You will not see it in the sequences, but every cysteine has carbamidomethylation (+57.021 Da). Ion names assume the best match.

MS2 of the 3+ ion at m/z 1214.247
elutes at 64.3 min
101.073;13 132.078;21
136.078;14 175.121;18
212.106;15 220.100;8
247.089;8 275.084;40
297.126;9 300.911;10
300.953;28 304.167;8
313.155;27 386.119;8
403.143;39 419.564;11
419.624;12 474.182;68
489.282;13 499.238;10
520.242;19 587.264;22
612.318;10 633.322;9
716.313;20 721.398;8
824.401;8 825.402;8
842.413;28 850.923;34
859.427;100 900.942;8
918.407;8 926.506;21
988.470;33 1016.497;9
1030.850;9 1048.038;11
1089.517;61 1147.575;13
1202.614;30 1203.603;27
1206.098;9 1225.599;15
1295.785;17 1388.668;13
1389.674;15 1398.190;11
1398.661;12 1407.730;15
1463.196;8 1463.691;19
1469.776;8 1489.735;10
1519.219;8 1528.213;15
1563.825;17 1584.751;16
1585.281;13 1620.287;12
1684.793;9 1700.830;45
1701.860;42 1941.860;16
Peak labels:
m/z 101.07: imm. Q
m/z 175.12: y1
m/z 212.11: int PN
m/z 247.09: a2
m/z 275.08: b2
m/z 304.17: y2
m/z 313.16: int PNT
m/z 386.12: b3-NH3
m/z 403.14: b3
m/z 474.18: b4
m/z 499.24: int PNTW
m/z 520.24: y4
m/z 587.26: b5
m/z 612.32: int PNTWL
m/z 633.32: y5
m/z 716.31: b6
m/z 842.41: y14-NH3^2
m/z 850.92: y14^2
m/z 859.43: y7
m/z 988.47: y8
m/z 1089.52: y9
m/z 1202.61: y10
m/z 1463.20: y25^2
m/z 1463.69: y25^2 M+1
m/z 1489.74: y12
m/z 1519.22: y26-NH3^2
m/z 1700.83: y14
Proposed sequence: NCQAIEMAAEMVHQVEVPNTWLTEPEISEER
Probability correct: 99%
PTMs: only the fixed ones
Chemical formula: C154H242N42O54S3
Calculated monoisotopic mass: 3639.6644 Da
Matched intensity: 58%
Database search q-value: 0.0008
Measured neutral mass: 3639.719 Da

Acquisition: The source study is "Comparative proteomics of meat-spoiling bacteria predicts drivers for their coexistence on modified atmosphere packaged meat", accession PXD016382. Recorded for this sample: material: bacterial cells; medium: meat simulation medium; time: exponential growth phase. Protease for the digest: trypsin. Setup: Q Exactive HF-X, HCD.